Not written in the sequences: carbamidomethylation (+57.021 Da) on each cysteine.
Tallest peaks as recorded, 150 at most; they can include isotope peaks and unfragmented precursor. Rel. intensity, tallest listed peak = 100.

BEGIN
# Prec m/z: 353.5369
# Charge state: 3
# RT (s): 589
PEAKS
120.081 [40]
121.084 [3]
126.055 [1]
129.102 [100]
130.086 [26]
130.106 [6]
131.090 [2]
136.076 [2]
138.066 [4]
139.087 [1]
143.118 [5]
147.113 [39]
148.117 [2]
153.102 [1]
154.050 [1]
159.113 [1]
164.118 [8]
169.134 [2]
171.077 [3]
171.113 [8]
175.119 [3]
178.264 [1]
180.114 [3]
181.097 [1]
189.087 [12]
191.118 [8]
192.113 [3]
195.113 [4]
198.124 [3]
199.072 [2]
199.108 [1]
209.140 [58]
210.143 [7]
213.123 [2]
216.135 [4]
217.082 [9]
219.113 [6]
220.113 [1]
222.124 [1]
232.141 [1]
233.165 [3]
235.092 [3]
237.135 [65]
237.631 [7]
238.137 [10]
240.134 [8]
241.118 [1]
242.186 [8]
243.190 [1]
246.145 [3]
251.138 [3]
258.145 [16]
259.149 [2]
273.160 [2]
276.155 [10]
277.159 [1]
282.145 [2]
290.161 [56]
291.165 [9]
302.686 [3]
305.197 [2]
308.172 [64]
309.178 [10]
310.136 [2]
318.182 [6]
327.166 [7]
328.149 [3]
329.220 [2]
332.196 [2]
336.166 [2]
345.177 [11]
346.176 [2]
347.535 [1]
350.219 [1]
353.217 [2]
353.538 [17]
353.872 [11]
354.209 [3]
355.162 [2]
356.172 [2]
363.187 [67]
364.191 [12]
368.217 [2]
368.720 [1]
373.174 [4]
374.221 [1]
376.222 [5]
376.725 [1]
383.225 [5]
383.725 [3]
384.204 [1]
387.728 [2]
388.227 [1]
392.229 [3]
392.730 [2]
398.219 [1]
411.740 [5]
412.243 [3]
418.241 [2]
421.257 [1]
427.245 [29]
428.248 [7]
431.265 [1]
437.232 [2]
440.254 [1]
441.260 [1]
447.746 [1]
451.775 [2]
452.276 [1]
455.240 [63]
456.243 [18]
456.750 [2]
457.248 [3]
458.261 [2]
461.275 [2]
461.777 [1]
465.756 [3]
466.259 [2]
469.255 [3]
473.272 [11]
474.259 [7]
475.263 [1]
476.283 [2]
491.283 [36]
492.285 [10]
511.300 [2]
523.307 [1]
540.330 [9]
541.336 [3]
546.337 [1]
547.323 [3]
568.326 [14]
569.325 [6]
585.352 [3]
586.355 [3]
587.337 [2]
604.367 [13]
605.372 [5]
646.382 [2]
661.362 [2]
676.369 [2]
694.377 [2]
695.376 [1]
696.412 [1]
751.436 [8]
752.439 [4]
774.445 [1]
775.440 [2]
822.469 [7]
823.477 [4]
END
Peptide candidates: {"HVAFLKSEK": "99%"}
PTMs: none; Elemental formula: C49H79N13O13; Theoretical neutral mass: 1057.5920 Da; Matched intensity: 87%; Bonds covered: 8 of 8; Taxon: Mus musculus; Precursor neutral mass: 1057.589 Da; Residues whose order the peaks leave open: none
Peak annotations: Imm-F 120.081, Imm-F iso1 121.084, y1-H2O 129.102, y1-NH3 130.086, y1-H2O iso1 130.106, y1-NH3 iso1 131.090, int VA-CO 143.118, y1 147.113, y1 iso1 148.117, int VA 171.113, int SE-CO 189.087, int AF-CO 191.118, int KS-H2O 198.124, int SE-H2O 199.072, a2 209.140, a2 iso1 210.143, int KS 216.135, int SE 217.082, int AF 219.113, int AF iso1 220.113, b2 237.135, y4-NH3 2+ 237.631, b2 iso1 238.137, int LK 242.186, int LK iso1 243.190, y4 2+ 246.145, y2-H2O 258.145, y2-H2O iso1 259.149, y2 276.155, y2 iso1 277.159, b3-H2O 290.161, b3-H2O iso1 291.165, y5 2+ 302.686, b3 308.172, b3 iso1 309.178, int VAF 318.182, int LKS 329.220, int AFL 332.196, y3-H2O 345.177, precursor-H2O 3+ 347.535, precursor 3+ 353.538, precursor 3+ iso1 353.872, precursor 3+ iso2 354.209, y3 363.187, y3 iso1 364.191, y6 2+ 376.222, y6 2+ iso1 376.725, b7-H2O 2+ 383.225, b7-H2O 2+ iso1 383.725, b7 2+ 392.229, b7 2+ iso1 392.730, y7 2+ 411.740, y7 2+ iso1 412.243, a4 427.245, a4 iso1 428.248, int VAFL 431.265, b4-H2O 437.232, b8-H2O 2+ 447.746, b4 455.240, b4 iso1 456.243, b4 iso2 457.248, int LKSE 458.261, y8 2+ 461.275, y8 2+ iso1 461.777, y4-H2O 473.272, y4-NH3 474.259, y4-NH3 iso1 475.263, y4 491.283, y4 iso1 492.285, a5 540.330, a5 iso1 541.336, b5 568.326, b5 iso1 569.325, y5-H2O 586.355, y5-NH3 587.337, y5 604.367, y5 iso1 605.372, y6 751.436, y6 iso1 752.439, y7 822.469, y7 iso1 823.477

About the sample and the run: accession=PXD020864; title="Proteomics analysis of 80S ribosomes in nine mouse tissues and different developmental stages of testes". The sample derives from Mus musculus. Digestion of the proteins employed trypsin. How were the spectra acquired? On Orbitrap Fusion Lumos, using HCD.